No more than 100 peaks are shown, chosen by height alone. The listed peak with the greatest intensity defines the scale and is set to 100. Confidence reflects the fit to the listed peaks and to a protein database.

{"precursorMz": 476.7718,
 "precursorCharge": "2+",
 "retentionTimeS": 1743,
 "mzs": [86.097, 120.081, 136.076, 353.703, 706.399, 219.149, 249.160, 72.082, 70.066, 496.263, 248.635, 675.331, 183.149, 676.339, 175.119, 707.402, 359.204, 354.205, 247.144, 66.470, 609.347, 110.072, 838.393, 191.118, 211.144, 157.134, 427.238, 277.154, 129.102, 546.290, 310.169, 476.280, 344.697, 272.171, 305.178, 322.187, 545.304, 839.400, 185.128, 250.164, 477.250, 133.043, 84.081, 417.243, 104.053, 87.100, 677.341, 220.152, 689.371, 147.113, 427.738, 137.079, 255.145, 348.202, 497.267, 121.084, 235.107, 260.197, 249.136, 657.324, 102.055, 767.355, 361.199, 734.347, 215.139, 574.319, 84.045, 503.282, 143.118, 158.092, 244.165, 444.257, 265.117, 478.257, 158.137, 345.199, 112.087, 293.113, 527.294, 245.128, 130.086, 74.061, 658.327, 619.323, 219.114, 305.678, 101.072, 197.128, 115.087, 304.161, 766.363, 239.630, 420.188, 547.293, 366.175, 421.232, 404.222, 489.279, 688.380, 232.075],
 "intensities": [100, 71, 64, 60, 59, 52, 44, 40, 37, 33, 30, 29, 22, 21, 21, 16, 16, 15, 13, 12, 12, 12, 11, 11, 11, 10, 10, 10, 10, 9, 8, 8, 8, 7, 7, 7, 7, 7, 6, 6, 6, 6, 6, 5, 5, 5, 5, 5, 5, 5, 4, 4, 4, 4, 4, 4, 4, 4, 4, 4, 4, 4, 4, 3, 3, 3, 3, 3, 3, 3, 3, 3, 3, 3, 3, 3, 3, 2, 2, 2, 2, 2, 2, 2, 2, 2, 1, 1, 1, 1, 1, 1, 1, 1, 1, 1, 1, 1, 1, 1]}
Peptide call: VFPLHSPR, 99%
PTMs: none
Mass error: +0.0 ppm
Share of listed intensity explained: 63%
Backbone bonds with an ion: 7 of 7
Protein's organism: Myxococcus xanthus
Order taken from the database: none
What each peak is:
175.12: y1
272.17: y2
359.20: y3
496.26: y4
248.64: y4 2+
609.35: y5
305.18: y5 2+
706.40: y6
353.70: y6 2+
427.24: y7 2+
247.14: b2
158.09: y1-NH3
255.15: y2-NH3
239.63: y4-H2O 2+
689.37: y6-NH3
344.70: y6-H2O 2+
219.15: a2
183.15: int PL-CO
211.14: int PL
245.13: int FP
348.20: int PLH
70.07: imm(P)
72.08: imm(V)
86.10: imm(L/I)
110.07: imm(H)
112.09: imm(R-NH3)
120.08: imm(F)
87.10: imm(L/I) M+1
121.08: imm(F) M+1
220.15: a2 M+1
249.14: y4 2+ M+1
305.68: y5 2+ M+1
345.20: y6-H2O 2+ M+1
354.21: y6 2+ M+1
427.74: y7 2+ M+1
497.27: y4 M+1
707.40: y6 M+1

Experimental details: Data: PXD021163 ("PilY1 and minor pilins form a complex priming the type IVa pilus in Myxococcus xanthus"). The material is from Myxococcus xanthus DK 1622. Conditions of this sample: strain: DK1622 derivative. Digestion of the proteins employed trypsin. Measurements were performed with Q Exactive as the instrument.